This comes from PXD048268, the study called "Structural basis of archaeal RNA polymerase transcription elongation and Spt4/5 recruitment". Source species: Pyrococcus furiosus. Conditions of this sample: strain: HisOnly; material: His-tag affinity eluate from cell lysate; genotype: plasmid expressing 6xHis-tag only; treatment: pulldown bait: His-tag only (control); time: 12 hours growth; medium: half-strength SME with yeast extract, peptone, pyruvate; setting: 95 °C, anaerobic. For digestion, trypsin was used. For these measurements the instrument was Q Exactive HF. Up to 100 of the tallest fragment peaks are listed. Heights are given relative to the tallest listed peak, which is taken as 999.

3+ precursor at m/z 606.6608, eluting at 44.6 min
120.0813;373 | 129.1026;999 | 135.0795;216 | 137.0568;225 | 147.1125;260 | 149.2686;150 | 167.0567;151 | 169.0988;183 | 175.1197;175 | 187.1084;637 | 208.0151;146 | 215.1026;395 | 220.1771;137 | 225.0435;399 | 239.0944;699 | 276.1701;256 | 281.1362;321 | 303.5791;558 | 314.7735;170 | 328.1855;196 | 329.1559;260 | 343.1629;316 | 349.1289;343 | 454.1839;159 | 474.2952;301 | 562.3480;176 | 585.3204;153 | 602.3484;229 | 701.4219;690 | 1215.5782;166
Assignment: VDIFKDAEAQVQDVIK
ID confidence: 0.90
Competing matches: nothing close
Modifications: none | Elemental formula: C81H132N20O27 | Calculated monoisotopic mass: 1816.9571 Da | Explained intensity: 48% | Backbone bonds with an ion: 6 of 15 | Species: Pyrococcus furiosus | Residues the ladder does not order: V1-D2, F4-Q10, D13-I15
Explained peaks:
immonium F	120.0813
y1-H2O+	129.1026
y1+	147.1125
a2+	187.1084
b2+	215.1026
b3+	328.1855
int. VQD	343.1629
y4+	474.2952
y5-NH3+	585.3204
y5+	602.3484
y6+	701.4219